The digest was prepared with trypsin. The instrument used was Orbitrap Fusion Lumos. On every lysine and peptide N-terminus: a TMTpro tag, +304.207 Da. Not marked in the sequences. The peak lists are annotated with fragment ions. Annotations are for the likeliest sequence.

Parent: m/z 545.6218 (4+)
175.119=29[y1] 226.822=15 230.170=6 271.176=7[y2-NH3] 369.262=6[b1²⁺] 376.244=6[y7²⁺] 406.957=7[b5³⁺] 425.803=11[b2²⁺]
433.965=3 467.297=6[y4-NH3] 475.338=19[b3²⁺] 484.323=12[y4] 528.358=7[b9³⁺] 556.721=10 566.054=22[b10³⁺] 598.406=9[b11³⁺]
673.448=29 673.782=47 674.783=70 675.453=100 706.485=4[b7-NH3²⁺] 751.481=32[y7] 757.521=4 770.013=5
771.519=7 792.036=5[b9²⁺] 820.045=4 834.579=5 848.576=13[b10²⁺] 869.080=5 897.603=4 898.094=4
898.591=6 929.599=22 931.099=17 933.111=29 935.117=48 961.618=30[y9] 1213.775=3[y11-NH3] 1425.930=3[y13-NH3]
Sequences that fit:
* KIVIRPLPGLPVIR (prob. 0.99)
PTMs: only the fixed ones | Formula: C91[13C]14H185N23[15N]4O21 | Matched intensity: 35% | Bonds covered: 9 of 13 | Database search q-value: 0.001 | Precursor neutral mass: 2178.458 Da